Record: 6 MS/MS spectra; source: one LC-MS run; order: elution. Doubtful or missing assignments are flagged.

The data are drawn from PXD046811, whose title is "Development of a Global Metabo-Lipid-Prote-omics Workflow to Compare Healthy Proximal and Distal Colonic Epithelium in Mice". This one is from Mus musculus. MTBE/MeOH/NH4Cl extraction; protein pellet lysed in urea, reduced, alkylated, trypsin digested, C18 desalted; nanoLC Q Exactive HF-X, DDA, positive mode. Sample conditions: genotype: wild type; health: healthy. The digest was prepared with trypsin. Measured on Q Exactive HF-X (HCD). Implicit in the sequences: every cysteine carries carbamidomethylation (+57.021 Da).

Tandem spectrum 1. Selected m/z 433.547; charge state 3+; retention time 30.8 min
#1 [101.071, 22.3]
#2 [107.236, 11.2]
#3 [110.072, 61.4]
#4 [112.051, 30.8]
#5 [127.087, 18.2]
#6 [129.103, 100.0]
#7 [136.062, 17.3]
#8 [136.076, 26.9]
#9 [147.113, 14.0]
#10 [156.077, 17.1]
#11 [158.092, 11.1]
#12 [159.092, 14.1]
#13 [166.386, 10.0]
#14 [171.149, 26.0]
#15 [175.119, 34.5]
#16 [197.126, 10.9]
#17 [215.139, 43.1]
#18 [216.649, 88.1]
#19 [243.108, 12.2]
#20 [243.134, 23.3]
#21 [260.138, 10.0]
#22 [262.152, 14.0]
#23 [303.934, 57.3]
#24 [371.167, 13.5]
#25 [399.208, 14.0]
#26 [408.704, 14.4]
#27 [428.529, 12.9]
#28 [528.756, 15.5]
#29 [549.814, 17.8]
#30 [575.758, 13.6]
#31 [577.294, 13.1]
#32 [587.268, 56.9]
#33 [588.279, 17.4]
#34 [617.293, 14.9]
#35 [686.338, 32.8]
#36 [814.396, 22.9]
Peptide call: LEGGQQVGMHSR
Chance of being right: 99%
Assigned peaks: {"101.07": "Imm-Q", "110.07": "Imm-H", "158.09": "y(1)-NH3", "175.12": "y(1)", "215.14": "a(2)", "243.11": "internal-GGQ", "243.13": "b(2)", "262.15": "y(2)", "371.17": "internal-GGQQ", "399.21": "y(3)", "528.76": "y(10)²⁺", "587.27": "y(5)", "686.34": "y(6)", "814.40": "y(7)"}

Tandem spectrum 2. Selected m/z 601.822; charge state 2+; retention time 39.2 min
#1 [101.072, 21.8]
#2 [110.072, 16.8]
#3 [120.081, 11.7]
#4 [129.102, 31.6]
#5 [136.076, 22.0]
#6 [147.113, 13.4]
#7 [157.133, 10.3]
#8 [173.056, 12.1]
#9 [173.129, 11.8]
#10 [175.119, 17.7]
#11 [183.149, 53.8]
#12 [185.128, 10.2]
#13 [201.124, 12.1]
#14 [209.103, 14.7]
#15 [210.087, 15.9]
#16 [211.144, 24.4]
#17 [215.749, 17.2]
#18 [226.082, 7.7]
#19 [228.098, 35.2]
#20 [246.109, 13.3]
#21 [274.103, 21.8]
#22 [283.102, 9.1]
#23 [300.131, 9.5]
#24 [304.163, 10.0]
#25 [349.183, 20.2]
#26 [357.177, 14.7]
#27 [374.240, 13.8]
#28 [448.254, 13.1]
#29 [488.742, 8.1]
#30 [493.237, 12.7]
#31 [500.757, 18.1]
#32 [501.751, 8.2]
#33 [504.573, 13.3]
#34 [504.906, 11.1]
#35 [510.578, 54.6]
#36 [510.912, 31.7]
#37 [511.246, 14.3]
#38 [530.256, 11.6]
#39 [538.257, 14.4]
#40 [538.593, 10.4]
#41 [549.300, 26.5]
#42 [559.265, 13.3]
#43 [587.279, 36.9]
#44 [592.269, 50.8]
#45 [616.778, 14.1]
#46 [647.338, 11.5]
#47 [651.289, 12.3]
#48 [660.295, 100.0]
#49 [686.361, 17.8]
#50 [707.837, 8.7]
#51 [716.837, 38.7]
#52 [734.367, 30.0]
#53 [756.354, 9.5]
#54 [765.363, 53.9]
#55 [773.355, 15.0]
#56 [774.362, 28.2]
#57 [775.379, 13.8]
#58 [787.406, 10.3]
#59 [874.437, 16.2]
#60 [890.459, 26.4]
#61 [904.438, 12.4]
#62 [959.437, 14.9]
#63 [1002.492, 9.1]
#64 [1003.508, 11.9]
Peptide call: IAQGVSGSIQDK
Chance of being right: 90%
Assigned peaks: {"101.07": "Imm-Q", "129.10": "y(1)-H2O", "147.11": "y(1)", "157.13": "a(2)", "185.13": "b(2)", "500.76": "y(10)-H2O²⁺", "647.34": "y(6)", "734.37": "y(7)", "890.46": "y(9)"}
Probably co-isolated: DGTPLSDDQSTHTVSSR, charge 3, m/z 601.61; its peaks: b(2) 173.06, y(1) 175.12, b(3) 274.10, y(3) 349.18, y(4) 448.25, y(5) 549.30, y(6) 686.36, y(7) 787.41, y(8) 874.44, y(9) 1002.49

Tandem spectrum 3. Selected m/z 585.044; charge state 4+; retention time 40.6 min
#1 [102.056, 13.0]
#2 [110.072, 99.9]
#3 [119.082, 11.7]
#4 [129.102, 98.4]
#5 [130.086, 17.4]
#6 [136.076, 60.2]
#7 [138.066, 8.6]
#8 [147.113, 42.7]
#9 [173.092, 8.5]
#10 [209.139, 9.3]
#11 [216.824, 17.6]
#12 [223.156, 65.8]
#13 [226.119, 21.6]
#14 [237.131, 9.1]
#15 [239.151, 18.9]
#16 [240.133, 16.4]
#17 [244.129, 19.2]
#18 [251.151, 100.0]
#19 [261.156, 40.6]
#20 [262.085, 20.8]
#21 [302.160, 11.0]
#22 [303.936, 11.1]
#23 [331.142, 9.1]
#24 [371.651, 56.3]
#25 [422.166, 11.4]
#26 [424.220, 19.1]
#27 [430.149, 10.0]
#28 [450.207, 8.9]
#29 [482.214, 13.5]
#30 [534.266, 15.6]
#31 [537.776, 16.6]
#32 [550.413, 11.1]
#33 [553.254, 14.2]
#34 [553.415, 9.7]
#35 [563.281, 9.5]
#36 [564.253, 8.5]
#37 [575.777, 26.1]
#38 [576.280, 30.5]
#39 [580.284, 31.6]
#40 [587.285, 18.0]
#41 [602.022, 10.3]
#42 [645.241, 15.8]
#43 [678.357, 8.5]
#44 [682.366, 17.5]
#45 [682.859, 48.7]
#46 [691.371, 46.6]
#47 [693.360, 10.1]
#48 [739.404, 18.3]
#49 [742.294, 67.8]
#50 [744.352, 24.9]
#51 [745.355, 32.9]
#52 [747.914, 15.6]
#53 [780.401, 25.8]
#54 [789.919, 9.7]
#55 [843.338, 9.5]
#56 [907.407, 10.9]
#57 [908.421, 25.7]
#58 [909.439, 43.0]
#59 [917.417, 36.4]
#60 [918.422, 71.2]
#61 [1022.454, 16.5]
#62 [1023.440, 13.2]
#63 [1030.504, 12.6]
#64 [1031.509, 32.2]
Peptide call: QKPSHRPGEGPPLITPGSAHNC
Chance of being right: 90%
Assigned peaks: {"102.06": "Imm-E", "110.07": "Imm-H", "239.15": "b(2)-H2O", "240.13": "b(2)-NH3", "371.65": "y(7)²⁺", "424.22": "b(4)-NH3", "430.15": "y(3)", "450.21": "internal-PGSAH", "537.78": "b(10)²⁺", "564.25": "internal-PGSAHN", "587.29": "y(17)³⁺", "645.24": "y(6)", "682.37": "b(20)³⁺", "682.86": "b(13)-NH3²⁺", "691.37": "b(13)²⁺", "739.40": "b(14)-NH3²⁺", "742.29": "y(7)", "747.91": "b(14)²⁺", "789.92": "b(15)-NH3²⁺", "843.34": "y(8)"}
Probably co-isolated: HLCAVYYNK, charge 2, m/z 584.29; its peaks: y(1) 147.11, b(2) 251.15, y(2) 261.16, b(4) 482.21, b(6) 744.35, b(7) 907.41, y(7) 917.42, y(8) 1030.50

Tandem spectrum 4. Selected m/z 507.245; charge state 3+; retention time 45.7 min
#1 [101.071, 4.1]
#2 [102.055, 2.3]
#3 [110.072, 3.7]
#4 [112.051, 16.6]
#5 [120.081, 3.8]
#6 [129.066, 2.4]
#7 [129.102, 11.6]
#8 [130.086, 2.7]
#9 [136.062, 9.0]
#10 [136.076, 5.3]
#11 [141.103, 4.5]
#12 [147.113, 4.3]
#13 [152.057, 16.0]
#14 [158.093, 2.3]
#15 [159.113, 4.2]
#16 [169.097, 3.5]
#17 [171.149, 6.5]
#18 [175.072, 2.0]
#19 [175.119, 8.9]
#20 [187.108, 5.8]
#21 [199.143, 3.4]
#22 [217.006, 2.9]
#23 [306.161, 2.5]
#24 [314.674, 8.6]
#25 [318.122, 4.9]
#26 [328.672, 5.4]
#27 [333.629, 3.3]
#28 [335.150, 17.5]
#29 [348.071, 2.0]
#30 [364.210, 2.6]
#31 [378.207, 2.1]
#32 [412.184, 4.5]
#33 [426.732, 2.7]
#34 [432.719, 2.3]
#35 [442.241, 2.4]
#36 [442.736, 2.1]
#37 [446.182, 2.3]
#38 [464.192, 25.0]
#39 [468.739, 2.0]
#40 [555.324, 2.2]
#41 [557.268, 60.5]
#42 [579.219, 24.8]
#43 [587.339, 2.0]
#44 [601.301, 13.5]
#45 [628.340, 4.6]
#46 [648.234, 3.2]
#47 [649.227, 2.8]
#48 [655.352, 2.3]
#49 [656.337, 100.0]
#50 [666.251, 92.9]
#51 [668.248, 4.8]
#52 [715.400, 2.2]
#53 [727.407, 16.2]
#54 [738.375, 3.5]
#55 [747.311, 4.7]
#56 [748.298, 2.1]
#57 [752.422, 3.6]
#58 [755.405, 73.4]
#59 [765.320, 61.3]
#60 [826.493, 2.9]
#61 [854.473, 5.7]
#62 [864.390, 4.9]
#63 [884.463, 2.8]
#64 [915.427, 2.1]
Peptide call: GRVEDVVVSDECR
Chance of being right: 99%
Assigned peaks: {"102.06": "Imm-E", "158.09": "y(1)-NH3", "159.11": "internal-VS-CO", "169.10": "internal-VS-H2O", "171.15": "internal-VV-CO", "175.12": "y(1)", "187.11": "internal-VS", "199.14": "internal-VV", "318.12": "y(2)-NH3", "328.67": "b(6)²⁺", "333.63": "y(5)²⁺", "335.15": "y(2)", "378.21": "b(7)²⁺", "442.24": "b(4)", "446.18": "y(3)-H2O", "464.19": "y(3)", "557.27": "b(5)", "579.22": "y(4)", "628.34": "a(6)", "648.23": "y(5)-H2O", "649.23": "y(5)-NH3", "656.34": "b(6)", "666.25": "y(5)", "727.41": "a(7)", "738.38": "b(7)-NH3", "747.31": "y(6)-H2O", "748.30": "y(6)-NH3", "755.41": "b(7)", "765.32": "y(6)", "854.47": "b(8)", "864.39": "y(7)"}

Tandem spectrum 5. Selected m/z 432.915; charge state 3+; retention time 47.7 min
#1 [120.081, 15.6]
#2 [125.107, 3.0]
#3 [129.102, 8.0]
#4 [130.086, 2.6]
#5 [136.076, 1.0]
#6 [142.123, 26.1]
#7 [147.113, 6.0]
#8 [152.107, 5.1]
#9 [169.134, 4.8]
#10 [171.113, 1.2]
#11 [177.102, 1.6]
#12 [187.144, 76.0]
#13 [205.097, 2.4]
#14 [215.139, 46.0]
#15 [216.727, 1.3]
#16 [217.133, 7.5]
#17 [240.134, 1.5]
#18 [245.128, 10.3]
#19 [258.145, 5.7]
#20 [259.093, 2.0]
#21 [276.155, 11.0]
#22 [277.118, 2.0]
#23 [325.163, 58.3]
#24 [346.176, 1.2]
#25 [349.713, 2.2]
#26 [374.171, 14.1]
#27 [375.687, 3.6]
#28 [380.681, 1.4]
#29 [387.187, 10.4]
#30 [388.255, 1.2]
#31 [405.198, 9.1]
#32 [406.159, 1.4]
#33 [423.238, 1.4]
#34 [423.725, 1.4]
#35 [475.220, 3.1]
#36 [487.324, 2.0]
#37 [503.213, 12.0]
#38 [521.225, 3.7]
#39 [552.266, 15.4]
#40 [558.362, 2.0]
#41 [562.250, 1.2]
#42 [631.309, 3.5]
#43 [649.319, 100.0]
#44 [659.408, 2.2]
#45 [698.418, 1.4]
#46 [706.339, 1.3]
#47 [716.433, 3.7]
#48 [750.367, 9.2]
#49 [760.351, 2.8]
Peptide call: LKVAQFDYGKK
Chance of being right: 55%
Other possibilities: another sequence or form - 45%
Assigned peaks: {"120.08": "Imm-F", "129.10": "y(1)-H2O", "130.09": "y(1)-NH3", "136.08": "Imm-Y", "147.11": "y(1)"}

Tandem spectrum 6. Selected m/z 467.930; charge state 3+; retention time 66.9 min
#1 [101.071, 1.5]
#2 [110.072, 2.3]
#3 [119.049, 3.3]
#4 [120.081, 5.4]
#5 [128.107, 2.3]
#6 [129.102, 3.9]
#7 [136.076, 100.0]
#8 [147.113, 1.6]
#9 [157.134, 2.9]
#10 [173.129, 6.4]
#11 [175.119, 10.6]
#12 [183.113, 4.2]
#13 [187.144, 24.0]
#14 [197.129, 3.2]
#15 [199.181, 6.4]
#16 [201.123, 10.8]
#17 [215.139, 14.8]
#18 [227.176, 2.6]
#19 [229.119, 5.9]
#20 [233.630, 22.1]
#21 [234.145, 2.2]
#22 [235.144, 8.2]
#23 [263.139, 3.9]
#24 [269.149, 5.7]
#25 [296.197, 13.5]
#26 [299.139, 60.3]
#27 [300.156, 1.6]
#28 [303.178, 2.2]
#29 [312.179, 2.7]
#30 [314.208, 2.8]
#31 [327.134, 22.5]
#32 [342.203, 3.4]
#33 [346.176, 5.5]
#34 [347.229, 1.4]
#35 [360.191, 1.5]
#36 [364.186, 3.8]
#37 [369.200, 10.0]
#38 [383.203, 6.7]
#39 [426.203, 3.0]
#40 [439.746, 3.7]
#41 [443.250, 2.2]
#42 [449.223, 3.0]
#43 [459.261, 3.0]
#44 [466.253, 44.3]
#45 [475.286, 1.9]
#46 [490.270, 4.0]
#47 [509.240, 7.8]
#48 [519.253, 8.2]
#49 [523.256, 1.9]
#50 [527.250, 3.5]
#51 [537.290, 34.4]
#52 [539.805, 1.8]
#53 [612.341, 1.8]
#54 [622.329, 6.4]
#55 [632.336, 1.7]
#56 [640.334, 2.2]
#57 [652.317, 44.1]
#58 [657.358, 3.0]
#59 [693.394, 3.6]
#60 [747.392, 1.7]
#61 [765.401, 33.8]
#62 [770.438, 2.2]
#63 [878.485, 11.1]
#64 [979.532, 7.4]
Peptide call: KAQLTDLLSEQR
Chance of being right: 90%
Assigned peaks: {"101.07": "Imm-Q", "175.12": "y(1)", "183.11": "b(2)-NH3", "303.18": "y(2)", "519.25": "y(4)", "632.34": "y(5)", "640.33": "b(6)-NH3", "657.36": "b(6)", "770.44": "b(7)"}
Probably co-isolated: YYVTIIDAPGHR, charge 3, m/z 468.91; its peaks: y(2) 312.18, b(2) 327.13, y(3) 369.20, b(3) 426.20, y(4) 466.25, b(4) 527.25, y(5) 537.29, y(6) 652.32, y(7) 765.40, y(8) 878.49, y(9) 979.53